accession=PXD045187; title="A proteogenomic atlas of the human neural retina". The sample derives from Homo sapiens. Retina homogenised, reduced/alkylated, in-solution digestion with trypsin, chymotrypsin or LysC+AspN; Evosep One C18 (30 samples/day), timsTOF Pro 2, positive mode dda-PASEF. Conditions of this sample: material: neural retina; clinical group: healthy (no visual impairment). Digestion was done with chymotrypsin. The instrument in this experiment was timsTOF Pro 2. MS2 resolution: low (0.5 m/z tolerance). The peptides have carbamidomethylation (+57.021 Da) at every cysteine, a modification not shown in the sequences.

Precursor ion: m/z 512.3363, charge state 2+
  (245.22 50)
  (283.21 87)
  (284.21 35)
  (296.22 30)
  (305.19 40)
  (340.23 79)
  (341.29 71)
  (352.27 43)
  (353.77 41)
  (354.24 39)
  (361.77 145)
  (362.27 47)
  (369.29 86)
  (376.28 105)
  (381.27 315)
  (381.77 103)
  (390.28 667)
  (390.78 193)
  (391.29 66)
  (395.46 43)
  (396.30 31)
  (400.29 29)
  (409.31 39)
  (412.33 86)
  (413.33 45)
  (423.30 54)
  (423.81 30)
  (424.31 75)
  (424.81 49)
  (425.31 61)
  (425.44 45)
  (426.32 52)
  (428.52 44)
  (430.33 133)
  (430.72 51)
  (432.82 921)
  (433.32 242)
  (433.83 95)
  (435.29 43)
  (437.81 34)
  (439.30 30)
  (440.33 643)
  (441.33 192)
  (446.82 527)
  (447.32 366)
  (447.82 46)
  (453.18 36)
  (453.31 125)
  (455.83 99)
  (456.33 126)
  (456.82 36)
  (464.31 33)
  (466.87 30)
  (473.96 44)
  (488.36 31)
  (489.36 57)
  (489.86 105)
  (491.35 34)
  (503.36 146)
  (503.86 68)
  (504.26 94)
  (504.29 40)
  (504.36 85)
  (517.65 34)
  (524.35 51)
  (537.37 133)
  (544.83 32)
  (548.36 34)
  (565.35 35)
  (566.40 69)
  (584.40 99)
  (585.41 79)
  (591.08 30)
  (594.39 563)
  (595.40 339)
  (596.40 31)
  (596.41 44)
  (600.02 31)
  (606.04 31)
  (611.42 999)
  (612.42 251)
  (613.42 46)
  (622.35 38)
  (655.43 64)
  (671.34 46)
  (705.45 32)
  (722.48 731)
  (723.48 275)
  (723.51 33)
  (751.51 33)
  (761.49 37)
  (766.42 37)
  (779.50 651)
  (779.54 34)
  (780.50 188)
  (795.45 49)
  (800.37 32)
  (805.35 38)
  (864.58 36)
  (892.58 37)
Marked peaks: 245.22 y_2 +IL; 430.33 y_4 +KG; 584.40 y_6 +PG; 655.43 y_7 +A; 369.29 b_3 +RIV; 440.33 b_4 +A; 537.37 b_5 +P; 594.39 b_6 +G; 722.48 b_7 +K; 361.77 b_7^2; 779.50 b_8 +G; 390.28 b_8^2; 892.58 b_9 +I; 446.82 b_9^2; 352.27 b_3-NH3; 423.30 b_4-NH3; 705.45 b_7-NH3; 761.49 b_8-H2O; 412.33 a_4 or y_4-H2O; 503.36 precursor-H2O^2; 441.33 b_4+i; 723.48 b_7+i
Proposed peptide: RIVAPGKGIL
Posterior probability: 99%
PTMs: none
Elemental formula: C47H86N14O11
Theoretical neutral mass: 1022.6600 Da
Precursor error: -2.0 ppm
Share of listed intensity explained: 42%
Measured neutral mass: 1022.658 Da